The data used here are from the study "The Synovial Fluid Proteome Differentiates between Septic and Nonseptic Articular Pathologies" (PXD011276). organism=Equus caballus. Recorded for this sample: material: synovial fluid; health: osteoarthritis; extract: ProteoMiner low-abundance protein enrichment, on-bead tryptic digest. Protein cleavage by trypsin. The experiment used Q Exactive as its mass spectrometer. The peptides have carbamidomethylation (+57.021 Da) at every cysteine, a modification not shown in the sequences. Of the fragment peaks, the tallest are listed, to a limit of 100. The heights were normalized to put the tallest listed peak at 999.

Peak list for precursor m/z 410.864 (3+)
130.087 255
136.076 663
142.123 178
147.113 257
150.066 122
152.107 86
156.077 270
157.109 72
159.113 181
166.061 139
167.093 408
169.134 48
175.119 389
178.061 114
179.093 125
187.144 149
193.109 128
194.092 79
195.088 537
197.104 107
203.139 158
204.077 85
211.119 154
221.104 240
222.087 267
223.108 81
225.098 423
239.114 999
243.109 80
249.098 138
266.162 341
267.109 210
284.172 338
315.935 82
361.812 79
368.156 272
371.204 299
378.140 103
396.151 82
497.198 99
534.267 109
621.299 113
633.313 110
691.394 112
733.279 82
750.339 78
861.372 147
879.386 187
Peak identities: [(147.113, "y1"), (284.172, "y2"), (371.204, "y3"), (534.267, "y4"), (621.299, "y5"), (750.339, "y6"), (879.386, "y7"), (130.087, "y1-NH3"), (266.162, "y2-H2O"), (861.372, "y7-H2O"), (187.144, "a2"), (368.156, "internal THE"), (378.140, "internal HEE-H2O"), (396.151, "internal HEE"), (497.198, "internal THEE"), (136.076, "imm Y")]
Peptide call: ITHEESYSHK
Match confidence: near certain, 99%
Modifications: none | Theoretical neutral mass: 1229.5677 Da | Intensity explained: 36% | Source protein: Complement factor H (CFH, F7E3H8) | Protein positions: 767-776 | Taxon: Equus caballus | Neutral mass: 1229.570 Da | Cleavage: one end was not made by the enzyme | Residues whose order the peaks leave open: I1-H3